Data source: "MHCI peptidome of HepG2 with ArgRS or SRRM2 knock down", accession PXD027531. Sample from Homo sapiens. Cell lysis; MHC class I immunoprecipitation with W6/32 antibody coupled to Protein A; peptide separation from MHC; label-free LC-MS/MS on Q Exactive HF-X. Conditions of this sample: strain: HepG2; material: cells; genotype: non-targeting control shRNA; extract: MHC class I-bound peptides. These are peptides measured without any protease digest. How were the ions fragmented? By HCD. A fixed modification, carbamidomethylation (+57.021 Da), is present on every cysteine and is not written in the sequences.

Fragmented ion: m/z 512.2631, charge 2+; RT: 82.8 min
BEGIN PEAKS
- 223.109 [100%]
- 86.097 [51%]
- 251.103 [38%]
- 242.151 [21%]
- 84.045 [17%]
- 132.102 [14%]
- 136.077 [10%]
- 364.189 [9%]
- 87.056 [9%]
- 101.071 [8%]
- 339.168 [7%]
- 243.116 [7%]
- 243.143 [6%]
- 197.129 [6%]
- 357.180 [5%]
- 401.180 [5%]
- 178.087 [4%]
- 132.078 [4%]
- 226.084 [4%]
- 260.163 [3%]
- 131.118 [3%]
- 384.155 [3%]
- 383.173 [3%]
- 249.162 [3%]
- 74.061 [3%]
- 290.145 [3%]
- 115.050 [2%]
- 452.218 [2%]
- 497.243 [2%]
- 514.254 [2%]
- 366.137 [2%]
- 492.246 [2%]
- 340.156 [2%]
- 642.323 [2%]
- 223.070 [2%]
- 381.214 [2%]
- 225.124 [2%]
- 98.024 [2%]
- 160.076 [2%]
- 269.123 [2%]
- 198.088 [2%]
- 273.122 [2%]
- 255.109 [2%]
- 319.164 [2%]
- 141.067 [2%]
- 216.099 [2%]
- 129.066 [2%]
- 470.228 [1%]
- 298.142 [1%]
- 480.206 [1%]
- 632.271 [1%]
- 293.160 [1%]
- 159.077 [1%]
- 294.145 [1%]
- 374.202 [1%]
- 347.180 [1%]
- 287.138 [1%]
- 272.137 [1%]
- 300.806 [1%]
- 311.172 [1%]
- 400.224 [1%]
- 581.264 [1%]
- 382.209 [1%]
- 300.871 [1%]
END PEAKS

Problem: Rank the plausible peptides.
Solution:
1. SYLQGTNQI (confidence 99%)

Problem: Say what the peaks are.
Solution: imm T = 74.061, imm Q-NH3 = 84.045, imm L/I = 86.097, imm N = 87.056, imm Q = 101.071, y1 = 132.102, imm Y = 136.077, int GT-H2O = 141.067, int GT = 159.077, int TN-H2O = 198.088, int TN = 216.099, a2 = 223.109, y2-H2O = 242.151, b2 = 251.103, int GTN-H2O = 255.109, y2 = 260.163, int QGT-H2O = 269.123, int GTN = 273.122, int QGT = 287.138, y3-NH3 = 357.180, b3 = 364.189, y3 = 374.202, int QGTN = 401.180, b4 = 492.246, y6-H2O = 642.323

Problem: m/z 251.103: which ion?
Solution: The peak at m/z 251.103 is b2: the first 2 residues (SY), charge 1+.

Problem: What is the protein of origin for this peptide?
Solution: Apolipoprotein B-100 (APOB, P04114), residues 1525 to 1533.

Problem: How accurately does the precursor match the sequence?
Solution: The computed m/z is 512.2589; the error is therefore +8.2 ppm.

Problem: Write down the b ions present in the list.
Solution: b2, b3 and b4.